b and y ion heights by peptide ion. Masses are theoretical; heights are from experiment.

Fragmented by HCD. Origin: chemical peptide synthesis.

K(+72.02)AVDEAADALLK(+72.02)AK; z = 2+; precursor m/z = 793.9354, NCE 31
147.113	26	y1
218.150	13	y2
272.160	100	b2
371.229	79	b3
418.266	36	y3
486.256	17	b4
531.350	21	y4
615.298	6	b5
644.434	10	y5
658.359	2	y12^2
685.364	1	b12^2
686.336	4	b6
715.471	22	y6
757.373	1	b7
830.498	18	y7
872.400	2	b8
901.535	32	y8
943.437	1	b9
972.572	27	y9
1056.521	3	b10
1101.615	21	y10
1216.642	38	y11
1315.710	29	y12
1369.721	1	b12
1386.747	6	y13

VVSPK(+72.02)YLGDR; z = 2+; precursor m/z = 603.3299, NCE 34
175.119	46	y1
199.144	40	b2
286.176	11	b3
312.161	3	y5^2
347.167	13	y3
412.219	4	y6^2
460.251	20	y4
460.745	84	y7^2
504.261	25	y8^2
623.315	46	y5
823.431	28	y6
920.484	83	y7
1007.516	100	y8
1106.584	4	y9

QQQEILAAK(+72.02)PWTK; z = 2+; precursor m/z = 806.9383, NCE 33
147.113	9	y1
248.160	13	y2
257.124	13	b2
385.183	12	b3
434.240	7	y3
514.226	3	b4
531.293	100	y4
627.310	2	b5
731.409	19	y5
802.446	19	y6
873.483	35	y7
882.468	2	b8
986.567	39	y8
1099.651	15	y9
1228.694	12	y10
1356.752	8	y11

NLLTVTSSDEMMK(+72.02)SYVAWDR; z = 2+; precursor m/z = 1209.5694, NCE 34
175.119	100	y1
228.134	88	b2
290.146	23	y2
341.218	66	b3
476.225	20	y3
547.262	37	y4
646.331	19	y5
809.394	14	y6
896.426	41	y7
1096.542	15	y8
1227.583	26	y9
1358.623	14	y10
1487.666	18	y11

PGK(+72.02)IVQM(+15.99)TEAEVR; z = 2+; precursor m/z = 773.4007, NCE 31
155.081	5	b2
175.119	27	y1
274.187	14	y2
355.198	100	b3
403.230	7	y3
468.282	45	b4
474.267	6	y4
490.229	1	y8^2
567.350	12	b5
603.310	4	y5
686.345	1	b12^2
695.409	2	b6
696.364	6	y11^2
704.357	15	y6
842.444	1	b7
851.393	14	y7
943.492	1	b8
979.451	33	y8
1072.534	1	b9
1078.520	39	y9
1143.571	2	b10
1191.604	17	y10
1272.614	1	b11
1371.682	1	b12
1391.720	1	y11
1448.741	2	y12

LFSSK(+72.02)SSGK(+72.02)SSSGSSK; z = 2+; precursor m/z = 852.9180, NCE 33
147.113	4	y1
234.145	10	y2
261.160	34	b2
321.177	4	y3
348.192	14	b3
378.198	15	y4
465.230	16	y5
552.262	23	y6
635.810	5	y12^2
639.294	44	y7
722.842	3	y14^2
839.411	10	y8
896.432	29	y9
983.464	51	y10
1070.496	100	y11
1270.612	18	y12
1357.644	18	y13
1444.676	36	y14

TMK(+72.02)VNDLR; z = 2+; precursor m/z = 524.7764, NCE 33
175.119	67	y1
233.095	10	b2
288.203	74	y2
403.230	3	y3
408.732	5	y6^2
433.212	16	b3
474.253	5	y7^2
517.273	31	y4
532.280	2	b4
616.341	66	y5
816.457	100	y6
874.434	2	b7
947.498	7	y7

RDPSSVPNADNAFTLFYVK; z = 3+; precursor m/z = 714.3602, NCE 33
147.113	64	y1
246.181	15	y2
272.135	17	b2
409.245	19	y3
543.252	47	b5
556.313	12	y4
642.321	100	b6
739.373	11	b7
770.445	23	y6
853.416	11	b8
917.513	24	y7
1217.620	15	y10

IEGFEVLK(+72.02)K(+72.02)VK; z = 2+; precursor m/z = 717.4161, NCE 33
147.113	25	y1
243.134	65	b2
246.181	9	y2
300.155	54	b3
446.297	48	y3
447.224	4	b4
646.413	58	y4
675.335	5	b6
759.497	74	y5
788.419	15	b7
858.566	58	y6
987.608	60	y7
988.535	10	b8
1134.677	16	y8
1191.698	100	y9
1320.741	26	y10

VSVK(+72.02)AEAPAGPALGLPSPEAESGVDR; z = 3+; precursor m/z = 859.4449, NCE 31
175.119	25	y1
187.108	4	b2
286.176	2	b3
290.146	4	y2
379.208	2	b7^2
389.214	5	y3
427.735	4	b8^2
463.253	2	b9^2
480.225	36	y9^2
486.292	8	b4
491.764	7	b10^2
523.741	1	y10^2
533.268	8	y5
540.290	9	b11^2
557.329	8	b5
572.267	27	y11^2
575.809	5	b12^2
660.862	1	b14^2
662.310	7	y6
686.372	13	b6
713.862	2	y14^2
717.404	1	b15^2
733.348	10	y7
757.409	16	b7
797.907	1	y16^2
854.462	1	b8
862.390	2	y8
910.463	4	y19^2
925.499	7	b9
945.981	1	y20^2
959.443	16	y9
982.520	18	b10
1046.475	5	y10
1143.528	100	y11
1150.610	10	b12
1195.614	2	y24^2
1256.612	2	y12
1313.633	13	y13
1320.716	5	b14
1426.717	2	y14
1433.800	3	b15
1497.754	1	y15

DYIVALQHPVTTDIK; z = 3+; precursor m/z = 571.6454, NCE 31
147.113	54	y1
260.197	71	y2
279.098	100	b2
289.163	4	y5^2
375.224	4	y3
387.224	4	y7^2
392.182	23	b3
455.753	15	y8^2
476.271	6	y4
491.250	6	b4
519.783	4	y9^2
576.325	11	y10^2
577.319	12	y5
611.843	37	y11^2
661.377	45	y12^2
676.388	5	y6
717.919	17	y13^2
773.440	68	y7
799.451	4	y14^2
910.499	23	y8
940.489	5	b8
1038.558	4	y9
1151.642	2	y10
1222.679	4	y11

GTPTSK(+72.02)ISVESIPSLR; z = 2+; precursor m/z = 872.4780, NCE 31
159.076	9	b2
175.119	37	y1
256.129	4	b3
288.203	4	y2
357.177	18	b4
375.235	6	y3
444.209	3	b5
472.288	100	y4
636.838	1	b12^2
644.325	8	b6
650.877	1	y11^2
672.404	28	y6
685.364	1	b13^2
757.409	6	b7
785.422	14	b15^2
793.443	30	y14^2
801.446	43	y7
843.967	1	y15^2
844.441	4	b8
900.515	21	y8
943.509	1	b9
987.547	99	y9
1072.552	2	b10
1100.631	58	y10
1159.584	2	b11
1272.668	2	b12
1300.747	13	y11
1369.721	1	b13
1387.779	20	y12
1488.827	5	y13
1585.880	2	y14

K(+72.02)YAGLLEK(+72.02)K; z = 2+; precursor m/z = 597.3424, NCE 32
147.113	100	y1
347.229	65	y2
364.187	45	b2
435.224	35	b3
476.271	18	y3
492.245	5	b4
589.356	20	y4
605.329	10	b5
702.440	17	y5
759.461	33	y6
830.498	81	y7
993.562	34	y8
1047.572	1	b8

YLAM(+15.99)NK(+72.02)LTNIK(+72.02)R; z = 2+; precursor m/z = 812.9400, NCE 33
175.119	66	y1
277.155	40	b2
348.192	23	b3
375.235	36	y2
488.319	9	y3
495.227	10	b4
602.362	37	y4
609.270	7	b5
639.348	6	y9^2
703.410	87	y5
816.494	100	y6
1016.610	36	y7
1130.653	69	y8
1277.688	11	y9
1348.725	22	y10